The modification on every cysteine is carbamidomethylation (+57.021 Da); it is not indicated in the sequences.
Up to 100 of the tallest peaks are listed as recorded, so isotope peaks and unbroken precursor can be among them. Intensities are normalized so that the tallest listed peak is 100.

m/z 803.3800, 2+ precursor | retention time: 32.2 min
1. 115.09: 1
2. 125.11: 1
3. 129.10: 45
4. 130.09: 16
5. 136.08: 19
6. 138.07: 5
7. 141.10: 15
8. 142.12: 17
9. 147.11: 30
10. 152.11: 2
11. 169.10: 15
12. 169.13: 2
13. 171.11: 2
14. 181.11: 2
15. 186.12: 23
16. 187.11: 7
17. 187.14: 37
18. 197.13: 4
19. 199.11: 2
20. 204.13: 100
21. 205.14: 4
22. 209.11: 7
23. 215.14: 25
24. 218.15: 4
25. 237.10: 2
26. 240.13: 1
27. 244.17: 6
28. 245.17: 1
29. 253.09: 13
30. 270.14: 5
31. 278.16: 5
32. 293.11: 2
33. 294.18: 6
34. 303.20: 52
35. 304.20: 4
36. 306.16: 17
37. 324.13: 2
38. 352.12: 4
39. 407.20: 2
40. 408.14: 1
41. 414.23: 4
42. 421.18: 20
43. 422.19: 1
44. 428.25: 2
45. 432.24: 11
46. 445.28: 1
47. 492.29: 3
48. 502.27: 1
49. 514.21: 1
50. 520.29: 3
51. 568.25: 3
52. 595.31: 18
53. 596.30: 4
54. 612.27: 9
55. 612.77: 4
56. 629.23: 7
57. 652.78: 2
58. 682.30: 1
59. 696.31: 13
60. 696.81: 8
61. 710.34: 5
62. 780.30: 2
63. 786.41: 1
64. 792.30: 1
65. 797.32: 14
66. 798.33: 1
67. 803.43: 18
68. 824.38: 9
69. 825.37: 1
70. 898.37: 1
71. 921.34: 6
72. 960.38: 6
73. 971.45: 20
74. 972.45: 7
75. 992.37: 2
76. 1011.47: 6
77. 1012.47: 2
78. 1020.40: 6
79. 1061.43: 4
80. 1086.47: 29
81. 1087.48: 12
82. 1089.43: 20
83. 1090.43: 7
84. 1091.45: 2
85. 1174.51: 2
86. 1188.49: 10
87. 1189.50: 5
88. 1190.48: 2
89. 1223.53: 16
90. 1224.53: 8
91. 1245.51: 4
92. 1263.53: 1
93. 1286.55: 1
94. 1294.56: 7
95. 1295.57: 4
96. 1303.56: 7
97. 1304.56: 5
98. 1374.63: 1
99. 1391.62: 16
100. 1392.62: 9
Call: ITPAHDFNDYEVGK - confident, 99%
Elemental formula: C72H104N18O24
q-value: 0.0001
Peaks accounted for:
m/z 129.10: y1-18
m/z 130.09: y1-17
m/z 136.08: imm. Y
m/z 141.10: int PA-28
m/z 147.11: y1
m/z 169.10: int PA
m/z 171.11: int TP-28
m/z 186.12: y2-18
m/z 187.11: y2-17
m/z 187.14: a2
m/z 197.13: b2-18
m/z 199.11: int TP
m/z 204.13: y2
m/z 205.14: y2 iso1
m/z 215.14: b2
m/z 253.09: int HD
m/z 270.14: int TPA
m/z 293.11: int YE
m/z 294.18: b3-18
m/z 303.20: y3
m/z 304.20: y3 iso1
m/z 306.16: int PAH
m/z 324.13: int AHD
m/z 407.20: int TPAH
m/z 408.14: int DYE
m/z 414.23: y4-18
m/z 421.18: int PAHD
m/z 422.19: int PAHD iso1
m/z 432.24: y4
m/z 502.27: b5-18
m/z 520.29: b5
m/z 595.31: y5
m/z 612.27: y10(2+)
m/z 612.77: y10(2+) iso1
m/z 682.30: int PAHDFN
m/z 696.31: y12(2+)
m/z 696.81: y12(2+) iso1
m/z 710.34: y6
m/z 824.38: y7
m/z 971.45: y8
m/z 972.45: y8 iso1
m/z 1011.47: b9
m/z 1012.47: b9 iso1
m/z 1086.47: y9
m/z 1087.48: y9 iso1
m/z 1174.51: b10
m/z 1223.53: y10
m/z 1224.53: y10 iso1
m/z 1294.56: y11
m/z 1295.57: y11 iso1
m/z 1303.56: b11
m/z 1304.56: b11 iso1
m/z 1391.62: y12
m/z 1392.62: y12 iso1

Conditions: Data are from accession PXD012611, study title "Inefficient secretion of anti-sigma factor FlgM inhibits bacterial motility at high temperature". This sample is of Escherichia coli origin. Experimental condition: run type: fraction series; material: cells; pool: peptides of all growth temperatures (37°C and 42°C); extract: high pH reversed-phase peptide fraction. Cleaved with trypsin. The instrument was Q Exactive.